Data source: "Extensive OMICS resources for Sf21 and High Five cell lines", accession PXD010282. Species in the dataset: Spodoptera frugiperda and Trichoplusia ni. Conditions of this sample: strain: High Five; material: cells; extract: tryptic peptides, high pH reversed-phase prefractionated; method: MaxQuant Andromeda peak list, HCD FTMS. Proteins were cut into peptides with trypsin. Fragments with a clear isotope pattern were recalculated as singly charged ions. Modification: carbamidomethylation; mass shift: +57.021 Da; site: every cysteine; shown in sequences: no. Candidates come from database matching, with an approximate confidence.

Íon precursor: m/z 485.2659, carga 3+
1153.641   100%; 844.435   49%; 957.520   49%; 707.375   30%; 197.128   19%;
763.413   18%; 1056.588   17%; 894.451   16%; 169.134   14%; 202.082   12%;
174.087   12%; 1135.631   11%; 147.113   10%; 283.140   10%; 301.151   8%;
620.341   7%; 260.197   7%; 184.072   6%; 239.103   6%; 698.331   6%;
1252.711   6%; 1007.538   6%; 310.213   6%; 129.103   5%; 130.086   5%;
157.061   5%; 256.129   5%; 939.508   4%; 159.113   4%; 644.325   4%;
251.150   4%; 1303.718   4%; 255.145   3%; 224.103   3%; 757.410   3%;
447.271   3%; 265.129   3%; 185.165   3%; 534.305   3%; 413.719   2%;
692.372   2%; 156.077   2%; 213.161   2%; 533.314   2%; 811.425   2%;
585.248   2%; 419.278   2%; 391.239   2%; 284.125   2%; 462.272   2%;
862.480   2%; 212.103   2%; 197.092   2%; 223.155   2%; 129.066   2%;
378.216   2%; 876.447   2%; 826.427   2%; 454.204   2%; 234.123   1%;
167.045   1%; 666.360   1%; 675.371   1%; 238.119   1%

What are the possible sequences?
NSVPVLHSSAAMLK - near certain

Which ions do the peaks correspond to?
129.103  y1-H2O
130.086  y1-NH3
147.113  y1
169.134  int VP-CO
174.087  a2
184.072  b2-H2O
185.165  int VL-CO
197.128  int VP
202.082  b2
213.161  int VL
223.155  int LH-CO
251.150  int LH
260.197  y2
283.140  b3-H2O
284.125  b3-NH3
301.151  b3
310.213  int PVL
391.239  y3
413.719  y8-H2O 2+
447.271  int PVLH
462.272  y4
533.314  y5
534.305  int PVLHS
620.341  y6
707.375  y7
826.427  y8-H2O
844.435  y8
939.508  y9-H2O
957.520  y9
1056.588  y10
1135.631  y11-H2O
1153.641  y11
1252.711  y12

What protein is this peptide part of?
Bystin (LOC118262385, A0A9R0CUB5, Spodoptera frugiperda), residues 302 to 315; it is shared, with other genes numbering 2.

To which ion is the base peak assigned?
The signal at m/z 1153.641 is annotated y11: the last 11 residues (PVLHSSAAMLK), charge 1+.

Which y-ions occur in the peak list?
y1, y2, y3, y4, y5, y6, y7, y8, y9, y10, y11 and y12.